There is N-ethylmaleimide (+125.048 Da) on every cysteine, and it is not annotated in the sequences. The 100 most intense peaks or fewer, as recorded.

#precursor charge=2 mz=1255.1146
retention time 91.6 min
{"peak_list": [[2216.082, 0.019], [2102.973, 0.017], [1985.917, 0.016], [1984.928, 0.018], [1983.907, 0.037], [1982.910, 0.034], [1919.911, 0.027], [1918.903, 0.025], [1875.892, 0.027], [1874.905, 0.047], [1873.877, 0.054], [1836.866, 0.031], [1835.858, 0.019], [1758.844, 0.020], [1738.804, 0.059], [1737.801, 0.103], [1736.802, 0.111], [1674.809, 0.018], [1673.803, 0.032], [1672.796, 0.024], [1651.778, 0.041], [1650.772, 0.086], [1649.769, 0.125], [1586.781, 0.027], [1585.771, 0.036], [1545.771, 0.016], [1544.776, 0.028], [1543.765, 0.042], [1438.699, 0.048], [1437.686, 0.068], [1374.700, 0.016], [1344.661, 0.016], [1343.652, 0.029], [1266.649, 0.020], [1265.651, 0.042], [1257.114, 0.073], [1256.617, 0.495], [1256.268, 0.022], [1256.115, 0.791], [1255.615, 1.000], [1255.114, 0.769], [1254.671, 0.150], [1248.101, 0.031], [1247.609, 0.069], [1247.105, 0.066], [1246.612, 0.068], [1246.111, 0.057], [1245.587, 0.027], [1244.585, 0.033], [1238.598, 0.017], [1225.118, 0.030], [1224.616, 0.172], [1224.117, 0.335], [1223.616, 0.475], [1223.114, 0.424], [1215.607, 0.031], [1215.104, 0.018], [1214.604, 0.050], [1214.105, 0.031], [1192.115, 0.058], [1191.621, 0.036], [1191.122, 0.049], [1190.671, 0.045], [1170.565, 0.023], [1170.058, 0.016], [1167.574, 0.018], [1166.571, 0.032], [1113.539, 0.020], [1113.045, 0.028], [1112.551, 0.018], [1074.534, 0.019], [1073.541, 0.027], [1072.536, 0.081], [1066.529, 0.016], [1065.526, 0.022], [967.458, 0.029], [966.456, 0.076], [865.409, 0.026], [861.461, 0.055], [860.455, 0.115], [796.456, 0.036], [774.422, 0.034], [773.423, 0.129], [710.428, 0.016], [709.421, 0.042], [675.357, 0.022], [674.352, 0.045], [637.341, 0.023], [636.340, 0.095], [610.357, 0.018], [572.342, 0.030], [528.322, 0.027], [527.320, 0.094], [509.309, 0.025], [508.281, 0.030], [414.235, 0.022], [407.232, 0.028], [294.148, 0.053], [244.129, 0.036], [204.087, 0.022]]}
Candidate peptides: {"GLDKIM[Oxidation]VSPDGDVTVTNDGATIM[Oxidation]K": "confident, 99%"}
Error: +2.3 ppm
Backbone bonds with an ion: 18 of 23
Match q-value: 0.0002
Neutral mass: 2508.215 Da
Residues the ladder does not order: G1-L2, P9-D10, G11-D12, G19-A20, M23-K24
Fragment annotation: 1255.615 parent^2 isotope | 1256.115 parent^2 2nd isotope | 1255.114 parent^2 | 1256.617 parent^2 3rd isotope | 1223.616 parent-CH4SO^2 isotope | 1223.114 parent-CH4SO^2 | 1224.117 parent-CH4SO^2 2nd isotope | 1224.616 parent-CH4SO^2 3rd isotope | 773.423 b7 | 1649.769 y16 | 860.455 b8 | 1736.802 y17 | 1737.801 y17 isotope | 636.340 y6 | 527.320 b5 | 1650.772 y16 isotope | 1072.536 b10 | 966.456 y9 | 1247.609 parent-H2O^2 3rd isotope | 1437.686 y14 | 1246.612 parent-H2O^2 isotope | 1247.105 parent-H2O^2 2nd isotope | 1738.804 y17 2nd isotope | 1246.111 parent-H2O^2 | 861.461 b8 isotope | 1873.877 b18 | 294.148 y2 | 1438.699 y14 isotope | 674.352 b6 | 709.421 b7-CH4SO | 1265.651 y12 | 1543.765 b15 | 1651.778 y16 2nd isotope | 1983.907 y19 isotope | 244.129 int DK | 796.456 b8-CH4SO | 1585.771 y16-CH4SO | 1982.910 y19 | 774.422 b7 isotope | 1244.585 b12 | 1673.803 y17-CH4SO isotope | 1166.571 y11 | 1836.866 y18 isotope | 508.281 y4 | 572.342 y6-CH4SO | 1343.652 b13 | 967.458 y9 isotope | 407.232 y3 | 1544.776 b15 isotope | 1113.045 y21^2 isotope | 1919.911 y19-CH4SO isotope | 1073.541 b10 isotope | 528.322 b5 isotope | 1245.587 b12 isotope | 1586.781 y16-CH4SO isotope | 865.409 y8 | 509.309 b5-H2O | 1918.903 y19-CH4SO | 1672.796 y17-CH4SO | 637.341 y6 isotope | 1170.565 y22^2 isotope | 1065.526 y10 | 414.235 b4 | 675.357 b6 isotope | 1266.649 y12 isotope | 1113.539 y21^2 2nd isotope | 1758.844 b17 | 2216.082 b22 | 1835.858 y18 | 610.357 b6-CH4SO | 1674.809 y17-CH4SO 2nd isotope | 1112.551 y21^2 | 1167.574 y11 isotope | 710.428 b7-CH4SO isotope | 1066.529 y10 isotope | 1170.058 y22^2 | 1344.661 b13 isotope | 1545.771 b15 2nd isotope

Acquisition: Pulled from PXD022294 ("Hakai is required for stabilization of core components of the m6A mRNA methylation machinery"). The analysed material came from Drosophila melanogaster. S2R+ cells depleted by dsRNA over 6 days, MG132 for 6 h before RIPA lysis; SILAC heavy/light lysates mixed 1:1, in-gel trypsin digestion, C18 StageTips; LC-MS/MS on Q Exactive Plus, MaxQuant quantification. The proteins were cleaved with trypsin. Spectra from Q Exactive Plus, fragmentation method HCD.